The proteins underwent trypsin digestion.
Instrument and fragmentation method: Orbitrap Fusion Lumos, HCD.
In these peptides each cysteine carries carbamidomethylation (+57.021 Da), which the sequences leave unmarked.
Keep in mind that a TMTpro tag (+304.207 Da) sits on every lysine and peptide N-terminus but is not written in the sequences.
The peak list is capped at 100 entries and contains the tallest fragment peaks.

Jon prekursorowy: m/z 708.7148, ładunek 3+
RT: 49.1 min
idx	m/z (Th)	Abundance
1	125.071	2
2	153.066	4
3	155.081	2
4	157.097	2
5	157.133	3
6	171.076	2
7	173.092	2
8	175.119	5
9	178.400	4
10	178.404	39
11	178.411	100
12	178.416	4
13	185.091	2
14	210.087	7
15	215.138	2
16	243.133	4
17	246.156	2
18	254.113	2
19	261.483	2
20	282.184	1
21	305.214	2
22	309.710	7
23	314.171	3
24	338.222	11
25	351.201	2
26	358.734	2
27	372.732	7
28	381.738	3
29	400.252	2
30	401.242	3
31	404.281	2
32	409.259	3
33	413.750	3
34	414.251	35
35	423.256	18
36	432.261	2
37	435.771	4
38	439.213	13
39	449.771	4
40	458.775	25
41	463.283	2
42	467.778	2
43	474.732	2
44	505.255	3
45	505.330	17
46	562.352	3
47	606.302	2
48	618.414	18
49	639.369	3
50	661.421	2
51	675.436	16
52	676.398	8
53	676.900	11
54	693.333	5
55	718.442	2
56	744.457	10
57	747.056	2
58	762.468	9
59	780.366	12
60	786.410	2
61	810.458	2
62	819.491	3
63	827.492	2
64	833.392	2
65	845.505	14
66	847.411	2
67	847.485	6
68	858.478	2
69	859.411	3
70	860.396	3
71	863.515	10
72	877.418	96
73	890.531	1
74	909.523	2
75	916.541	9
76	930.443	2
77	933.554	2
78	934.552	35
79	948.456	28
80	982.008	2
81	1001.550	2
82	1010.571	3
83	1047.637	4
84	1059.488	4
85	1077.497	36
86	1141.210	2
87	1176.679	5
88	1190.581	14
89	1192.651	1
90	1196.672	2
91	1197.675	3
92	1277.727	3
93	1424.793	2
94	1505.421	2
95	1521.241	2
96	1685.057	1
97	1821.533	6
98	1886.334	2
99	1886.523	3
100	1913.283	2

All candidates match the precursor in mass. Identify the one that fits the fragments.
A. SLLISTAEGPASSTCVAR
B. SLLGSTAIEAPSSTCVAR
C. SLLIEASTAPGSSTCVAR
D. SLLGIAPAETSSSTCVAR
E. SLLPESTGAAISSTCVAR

B. b and y ions matched in the spectrum: 11 for A, 20 for B, 8 for C, 9 for D and 8 for E.

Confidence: almost certain, 99%
Identified fragments: 155.081 is TA-H2O internal | 157.097 is PS-CO internal | 173.092 is TA internal | 175.119 is y1 | 185.091 is PS internal | 215.138 is IE-CO internal | 243.133 is IE internal | 246.156 is y2 | 305.214 is cleaved tag | 314.171 is AIE internal | 439.213 is y8++ | 474.732 is y9++ | 505.255 is y4 | 505.330 is b2 | 606.302 is y5 | 618.414 is b3 | 675.436 is b4 | 693.333 is y6 | 744.457 is b5-H2O | 762.468 is b5 | 780.366 is y7 | 845.505 is b6-H2O | 859.411 is y8-H2O | 860.396 is y8-NH3 | 863.515 is b6 | 877.418 is y8 | 916.541 is b7-H2O | 930.443 is y9-H2O | 934.552 is b7 | 948.456 is y9 | 1047.637 is b8 | 1059.488 is y10-H2O | 1077.497 is y10 | 1176.679 is b9 | 1190.581 is y11